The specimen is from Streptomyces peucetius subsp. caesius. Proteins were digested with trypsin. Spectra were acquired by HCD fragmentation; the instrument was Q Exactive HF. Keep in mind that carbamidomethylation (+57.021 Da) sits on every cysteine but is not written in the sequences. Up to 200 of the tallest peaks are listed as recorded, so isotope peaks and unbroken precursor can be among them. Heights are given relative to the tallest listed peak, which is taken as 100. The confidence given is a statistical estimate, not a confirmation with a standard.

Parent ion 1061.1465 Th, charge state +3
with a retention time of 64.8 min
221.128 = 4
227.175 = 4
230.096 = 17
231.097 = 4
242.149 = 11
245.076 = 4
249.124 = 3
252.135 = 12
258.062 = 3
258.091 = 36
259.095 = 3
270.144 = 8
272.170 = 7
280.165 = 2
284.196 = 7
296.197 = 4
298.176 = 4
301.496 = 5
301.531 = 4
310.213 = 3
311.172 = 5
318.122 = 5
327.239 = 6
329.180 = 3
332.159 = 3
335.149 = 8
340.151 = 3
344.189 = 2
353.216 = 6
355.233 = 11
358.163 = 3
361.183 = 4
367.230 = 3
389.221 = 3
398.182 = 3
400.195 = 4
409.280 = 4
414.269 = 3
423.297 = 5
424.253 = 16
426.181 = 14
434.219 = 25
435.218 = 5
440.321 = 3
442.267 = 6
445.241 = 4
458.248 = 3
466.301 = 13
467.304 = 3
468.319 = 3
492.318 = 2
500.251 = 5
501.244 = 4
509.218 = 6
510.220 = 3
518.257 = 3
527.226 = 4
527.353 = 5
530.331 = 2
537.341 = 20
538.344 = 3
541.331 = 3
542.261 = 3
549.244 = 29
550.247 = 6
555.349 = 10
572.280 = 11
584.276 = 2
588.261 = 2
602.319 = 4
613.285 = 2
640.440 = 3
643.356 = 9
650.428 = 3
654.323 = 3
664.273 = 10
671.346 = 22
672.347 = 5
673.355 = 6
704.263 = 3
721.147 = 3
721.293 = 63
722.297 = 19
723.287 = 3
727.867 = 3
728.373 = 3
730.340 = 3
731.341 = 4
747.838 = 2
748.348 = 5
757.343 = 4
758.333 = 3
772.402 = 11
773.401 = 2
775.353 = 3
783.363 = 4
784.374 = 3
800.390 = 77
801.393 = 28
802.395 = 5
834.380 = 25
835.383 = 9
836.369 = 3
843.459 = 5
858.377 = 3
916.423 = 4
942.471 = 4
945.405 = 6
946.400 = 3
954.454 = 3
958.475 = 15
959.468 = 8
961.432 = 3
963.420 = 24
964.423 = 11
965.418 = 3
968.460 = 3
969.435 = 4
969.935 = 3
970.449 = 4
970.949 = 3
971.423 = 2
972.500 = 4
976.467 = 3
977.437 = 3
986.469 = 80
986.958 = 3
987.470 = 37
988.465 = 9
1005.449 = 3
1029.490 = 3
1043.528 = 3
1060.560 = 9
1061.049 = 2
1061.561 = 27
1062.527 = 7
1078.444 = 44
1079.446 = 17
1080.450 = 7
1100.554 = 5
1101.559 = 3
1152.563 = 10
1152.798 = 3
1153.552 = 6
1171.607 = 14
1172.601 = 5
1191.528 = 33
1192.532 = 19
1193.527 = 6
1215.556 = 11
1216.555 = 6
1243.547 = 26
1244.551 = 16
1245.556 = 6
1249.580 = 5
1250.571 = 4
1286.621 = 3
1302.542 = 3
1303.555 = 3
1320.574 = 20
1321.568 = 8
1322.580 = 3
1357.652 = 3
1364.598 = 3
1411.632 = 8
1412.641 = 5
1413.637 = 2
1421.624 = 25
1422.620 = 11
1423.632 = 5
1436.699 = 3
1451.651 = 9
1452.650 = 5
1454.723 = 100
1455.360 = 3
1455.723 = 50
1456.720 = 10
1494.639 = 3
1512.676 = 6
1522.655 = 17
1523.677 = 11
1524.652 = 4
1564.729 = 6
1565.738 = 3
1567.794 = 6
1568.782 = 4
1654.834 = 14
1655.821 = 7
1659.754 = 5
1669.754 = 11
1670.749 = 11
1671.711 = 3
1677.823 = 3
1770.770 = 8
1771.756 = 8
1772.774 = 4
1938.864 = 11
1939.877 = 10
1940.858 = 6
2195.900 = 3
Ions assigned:
335.149	y2 +CR
434.219	y3 +V
549.244	y4 +D
664.273	y5 +D
721.293	y6 +G
834.380	y7 +L
963.420	y8 +E
1078.444	y9 +D
1191.528	y10 +I
1320.574	y11 +E
1421.624	y12 +T
1522.655	y13 +T
1669.754	y14 +F
1770.770	y15 +T
1938.864	y17 +PA
400.195	b3 +NRE
501.244	b4 +T
572.280	b5 +A
671.346	b6 +V
800.390	b7 +E
986.469	b8 +W
542.261	b9^2 +P
1243.547	b10 +C
1411.632	b12 +PA
1512.676	b13 +T
1659.754	b14 +F
318.122	y2-NH3
704.263	y6-NH3
945.405	y8-H2O
961.432	y17-NH3^2
654.323	b6-NH3
783.363	b7-NH3
968.460	b8-H2O
969.435	b8-NH3
747.838	b13-H2O^2
643.356	a6
958.475	a8
1215.556	a10
221.128	int(TF-CO)
230.096	int(PC-CO)
231.097	int(ET)
245.076	int(DE)
249.124	int(TF)
252.135	int(PAT-H2O)
258.091	int(PC)
270.144	int(PAT)
340.151	int(EID-H2O)
358.163	int(EID)
426.181	int(PCPA)
518.257	int(PATFT)
527.226	int(PCPAT)
259.095	int(PC)+i
435.218	y3+i
550.247	y4+i
672.347	b6+i
722.297	y6+i
801.393	b7+i
802.395	b7+2i
835.383	y7+i
946.400	y8-H2O+i
964.423	y8+i
987.470	b8+i
988.465	b8+2i
1079.446	y9+i
1080.450	y9+2i
1192.532	y10+i
1193.527	y10+2i
1216.555	a10+i
1244.551	b10+i
1245.556	b10+2i
1321.568	y11+i
1322.580	y11+2i
1412.641	b12+i
1413.637	b12+2i
1422.620	y12+i
1423.632	y12+2i
1670.749	y14+i
1939.877	y17+i
Best hit: NRETAVEWPCPATFTTEIDELGDDVCR, 99%
Mods: only the fixed ones
Formula: C134H205N37O49S2
Calculated monoisotopic mass: 3180.4128 Da
Intensity explained: 59%
Backbone bonds with an ion: 22 of 26
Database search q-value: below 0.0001
Order not shown by the fragments: N1-E3, P11-A12, C26-R27